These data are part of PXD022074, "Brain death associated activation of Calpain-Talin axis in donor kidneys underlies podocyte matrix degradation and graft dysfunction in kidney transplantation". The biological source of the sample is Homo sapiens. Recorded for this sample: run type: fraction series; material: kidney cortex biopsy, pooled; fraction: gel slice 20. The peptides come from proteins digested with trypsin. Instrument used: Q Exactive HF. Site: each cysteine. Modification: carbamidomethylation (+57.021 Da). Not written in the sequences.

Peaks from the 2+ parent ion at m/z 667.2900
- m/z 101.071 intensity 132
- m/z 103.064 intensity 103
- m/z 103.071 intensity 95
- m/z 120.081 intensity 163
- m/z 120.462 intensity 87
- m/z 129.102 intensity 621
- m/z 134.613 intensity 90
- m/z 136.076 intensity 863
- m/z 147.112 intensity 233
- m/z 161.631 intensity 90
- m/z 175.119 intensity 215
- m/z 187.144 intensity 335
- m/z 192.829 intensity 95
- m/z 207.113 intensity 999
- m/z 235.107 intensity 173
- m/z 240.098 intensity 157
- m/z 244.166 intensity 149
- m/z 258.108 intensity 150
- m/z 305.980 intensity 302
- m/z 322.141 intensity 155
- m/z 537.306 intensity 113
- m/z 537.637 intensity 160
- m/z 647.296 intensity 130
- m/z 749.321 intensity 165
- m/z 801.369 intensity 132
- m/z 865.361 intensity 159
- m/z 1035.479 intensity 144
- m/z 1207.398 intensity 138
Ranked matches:
* AYSFAM[+15.9949]GCWPK (0.99)
Molecular formula: C61H84N14O16S2
Theoretical neutral mass: 1332.5631 Da
Mass error: +1.7 ppm
Matched intensity: 60%
Bonds covered: 6 of 10
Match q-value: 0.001
Protein match: ERI1 exoribonuclease 3 (ERI3, O43414)
Residues: 278-288
Organism: Homo sapiens
Order not shown by the fragments: A1-Y2, A5-M6, G7-W9
Matched peaks:
- 147.112: y1
- 244.166: y2
- 647.296: y5
- 865.361: y7
- 235.107: b2
- 322.141: b3
- 129.102: y1-H2O
- 801.369: y7-CH4SO
- 207.113: a2
- 120.081: imm. F
- 136.076: imm. Y